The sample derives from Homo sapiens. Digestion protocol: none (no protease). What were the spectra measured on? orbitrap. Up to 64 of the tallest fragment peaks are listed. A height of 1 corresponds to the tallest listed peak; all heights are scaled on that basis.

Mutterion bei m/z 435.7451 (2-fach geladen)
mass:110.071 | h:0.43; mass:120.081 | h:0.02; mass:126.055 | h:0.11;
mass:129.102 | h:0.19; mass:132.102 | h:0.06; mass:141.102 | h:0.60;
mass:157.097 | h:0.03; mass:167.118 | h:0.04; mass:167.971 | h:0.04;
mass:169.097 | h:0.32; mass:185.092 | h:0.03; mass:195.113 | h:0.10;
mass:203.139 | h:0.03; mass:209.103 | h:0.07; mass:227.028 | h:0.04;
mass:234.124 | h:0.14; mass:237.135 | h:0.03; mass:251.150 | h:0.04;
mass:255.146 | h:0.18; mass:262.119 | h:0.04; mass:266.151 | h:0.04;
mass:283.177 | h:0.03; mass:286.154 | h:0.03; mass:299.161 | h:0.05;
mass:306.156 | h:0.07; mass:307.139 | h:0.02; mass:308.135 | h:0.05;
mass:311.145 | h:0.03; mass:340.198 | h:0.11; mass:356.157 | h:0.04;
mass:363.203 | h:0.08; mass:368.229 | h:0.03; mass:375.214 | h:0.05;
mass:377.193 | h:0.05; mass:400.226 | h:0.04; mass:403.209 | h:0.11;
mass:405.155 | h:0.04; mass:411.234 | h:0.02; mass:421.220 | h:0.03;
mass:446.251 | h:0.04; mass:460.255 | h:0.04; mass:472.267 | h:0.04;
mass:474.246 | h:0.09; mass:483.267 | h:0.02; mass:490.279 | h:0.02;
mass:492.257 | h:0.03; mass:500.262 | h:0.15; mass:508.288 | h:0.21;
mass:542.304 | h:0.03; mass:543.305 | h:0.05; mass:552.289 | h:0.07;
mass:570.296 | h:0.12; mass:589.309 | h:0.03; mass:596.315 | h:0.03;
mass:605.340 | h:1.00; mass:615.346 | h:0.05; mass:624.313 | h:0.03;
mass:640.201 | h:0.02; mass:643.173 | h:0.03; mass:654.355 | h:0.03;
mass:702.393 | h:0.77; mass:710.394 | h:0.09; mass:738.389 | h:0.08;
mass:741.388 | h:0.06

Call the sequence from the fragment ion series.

Neutral precursor mass: 869.476 Da, from m/z 435.7451 at charge 2+.

y ions, from the C-terminus, starting at water plus a proton (19.018):
y1 132.102: +113.084 = L/I
y2 203.139: +71.037 = A
y3 340.198: +137.059 = H
y4 411.234: +71.036 = A
y5 508.288: +97.054 = P
y6 605.340: +97.052 = P
y7 702.393: +97.053 = P
Last y ion to whole peptide (MH+): 168.09 = a gap that could be A + P

The b ladder begins at 1.007 (a proton) and is read from the N-terminus:
b2 169.097: +168.090 = a gap that could be A + P
b3 266.151: +97.054 = P
b4 363.203: +97.052 = P
b5 460.255: +97.052 = P

Putting the steps together: [gap 168.090]PPPAHAL. This is not a full sequence. L = Leu or Ile.

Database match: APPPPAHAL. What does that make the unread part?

168.090 Da is AP, whose residues add up to 168.090.
The peptide's calculated mass is 869.476 Da.

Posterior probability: 0.99
Peak annotations:
y1: 132.10
y2: 203.14
y3: 340.20
y4: 411.23
y5: 508.29
y6: 605.34
y7: 702.39
y8^2+: 400.23
b2: 169.10
b3: 266.15
b4: 363.20
b5: 460.26
a2: 141.10
int PP-CO: 167.12
int PP: 195.11
int AH: 209.10
int PAH: 306.16
int PAHA: 377.19
int PPAH: 403.21
int PPAHA: 474.25
int PPPAH: 500.26
Imm-H: 110.07